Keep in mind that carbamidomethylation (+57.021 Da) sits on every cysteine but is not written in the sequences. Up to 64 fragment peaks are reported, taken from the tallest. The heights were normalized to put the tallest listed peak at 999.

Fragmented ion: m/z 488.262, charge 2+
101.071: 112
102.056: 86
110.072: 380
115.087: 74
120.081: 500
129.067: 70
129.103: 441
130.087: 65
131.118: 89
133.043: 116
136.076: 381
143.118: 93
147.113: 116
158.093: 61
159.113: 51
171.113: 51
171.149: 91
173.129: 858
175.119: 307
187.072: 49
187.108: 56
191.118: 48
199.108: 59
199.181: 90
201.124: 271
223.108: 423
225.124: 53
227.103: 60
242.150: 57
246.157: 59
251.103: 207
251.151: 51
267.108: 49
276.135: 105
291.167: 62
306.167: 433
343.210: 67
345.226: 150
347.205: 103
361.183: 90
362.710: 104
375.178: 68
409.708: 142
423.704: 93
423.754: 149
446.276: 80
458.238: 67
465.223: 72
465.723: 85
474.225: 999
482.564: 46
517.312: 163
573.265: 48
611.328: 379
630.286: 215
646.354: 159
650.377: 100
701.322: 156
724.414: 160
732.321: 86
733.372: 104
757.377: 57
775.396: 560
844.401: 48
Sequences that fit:
1. TVEEAVATR 98%
Molecular formula: C40H70N12O16
Cleavages seen: 6 of 8
Organism: Homo sapiens
Peptide ends: one end was not made by the enzyme
Annotated peaks: 102.06 imm. E, 158.09 y1-NH3, 173.13 a2, 175.12 y1, 201.12 b2, 242.15 AVA internal, 347.21 y3, 446.28 y4, 517.31 y5, 646.35 y6, 775.40 y7

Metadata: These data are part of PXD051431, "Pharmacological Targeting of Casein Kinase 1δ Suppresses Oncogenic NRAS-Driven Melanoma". Taxon: Homo sapiens. The study asks how oncogenic NRAS Q61 mutants are stabilised in melanoma and identifies CK1δ and the deubiquitinase USP46 as regulators. Tandem affinity purification coupled to mass spectrometry was used to find interactors of FLAG-S-tagged NRAS Q61R and USP46, compared with an empty vector control, in melanoma cells. Conditions of this sample: strain: SK-MEL-103; material: cells; treatment: bait: empty vector (FLAG-S); extract: tandem affinity purification (anti-FLAG then S-protein). The proteins had been digested by trypsin. For these measurements the instrument was Q Exactive and fragmentation was done by HCD.